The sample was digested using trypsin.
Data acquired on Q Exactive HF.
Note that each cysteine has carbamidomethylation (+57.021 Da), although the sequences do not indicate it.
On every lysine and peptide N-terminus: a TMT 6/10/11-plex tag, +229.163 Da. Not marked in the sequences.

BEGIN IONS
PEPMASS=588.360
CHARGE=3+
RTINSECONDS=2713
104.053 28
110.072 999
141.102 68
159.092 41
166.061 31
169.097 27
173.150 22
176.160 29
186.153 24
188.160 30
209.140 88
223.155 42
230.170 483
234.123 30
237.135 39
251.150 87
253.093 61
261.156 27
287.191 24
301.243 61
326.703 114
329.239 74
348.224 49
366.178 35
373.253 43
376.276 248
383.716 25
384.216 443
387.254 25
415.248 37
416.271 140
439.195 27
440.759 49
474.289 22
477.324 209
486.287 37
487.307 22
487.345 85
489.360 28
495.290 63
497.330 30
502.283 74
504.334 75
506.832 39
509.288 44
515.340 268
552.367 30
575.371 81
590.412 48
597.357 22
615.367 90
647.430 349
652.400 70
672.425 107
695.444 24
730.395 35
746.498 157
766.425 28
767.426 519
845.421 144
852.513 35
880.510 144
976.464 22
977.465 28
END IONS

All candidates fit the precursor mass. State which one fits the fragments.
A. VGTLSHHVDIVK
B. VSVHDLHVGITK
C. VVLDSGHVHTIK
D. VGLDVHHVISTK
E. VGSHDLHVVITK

B. b and y ions with a match: 3 for A, 15 for B, 4 for C, 3 for D and 4 for E.

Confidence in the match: 0.99
Peaks accounted for: 110.072 is H immonium; 767.426 is b5; 230.170 is cleaved tag; 384.216 is b5++; 647.430 is y4; 515.340 is b3; 376.276 is y1; 477.324 is y2; 746.498 is y5; 880.510 is b6; 416.271 is b2; 326.703 is b4++; 209.140 is internal-VH-CO; 251.150 is internal-LH; 487.345 is a3; 329.239 is b1; 652.400 is b4; 253.093 is internal-HD; 301.243 is a1; 440.759 is b6++; 590.412 is y3; 509.288 is b7++; 223.155 is internal-LH-CO; 237.135 is internal-VH; 366.178 is internal-HDL; 852.513 is a6; 497.330 is b3-H2O; 439.195 is internal-SVHD; 287.191 is y3-NH3++